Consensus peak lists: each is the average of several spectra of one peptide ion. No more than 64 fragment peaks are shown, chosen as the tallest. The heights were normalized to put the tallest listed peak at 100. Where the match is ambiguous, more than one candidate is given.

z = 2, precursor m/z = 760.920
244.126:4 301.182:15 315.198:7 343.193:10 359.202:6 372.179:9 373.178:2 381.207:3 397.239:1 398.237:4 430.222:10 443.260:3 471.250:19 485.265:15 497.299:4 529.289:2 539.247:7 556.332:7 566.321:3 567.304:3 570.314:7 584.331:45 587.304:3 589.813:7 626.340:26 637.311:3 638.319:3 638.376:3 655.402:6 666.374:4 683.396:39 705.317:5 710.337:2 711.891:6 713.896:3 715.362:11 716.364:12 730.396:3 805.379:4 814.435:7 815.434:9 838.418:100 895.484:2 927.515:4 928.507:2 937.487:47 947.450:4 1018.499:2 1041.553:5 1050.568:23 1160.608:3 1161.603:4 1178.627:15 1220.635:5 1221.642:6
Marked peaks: 301.182 -> y3+, 430.222 -> y4+, 529.289 -> y5+, 626.340 -> y6+, 838.418 -> y8+, 937.487 -> y9+, 1050.568 -> y10+, 1178.627 -> y11+, 589.813 -> y11++, 244.126 -> b3+, 343.193 -> b4+, 471.250 -> b5+, 584.331 -> b6+, 683.396 -> b7+, 895.484 -> b9+, 1220.635 -> b12+, 1160.608 -> y11-H2O+, 1161.603 -> y11-NH3+, 566.321 -> b6-H2O+, 567.304 -> b6-NH3+, 666.374 -> b7-NH3+, 315.198 -> a4+, 443.260 -> a5+, 556.332 -> a6+, 655.402 -> a7+, 372.179 -> int. SGVQ, 398.237 -> int. GVQI, 373.178 -> int. SGVQ iso1, 1221.642 -> b12+ iso1
Suggested sequence: VSGVQIVPDPVEPGK
Conf.: high
Mods: none
Molecular formula: C68H113N17O22

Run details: Sample: Zea mays. Fragmentation: CID.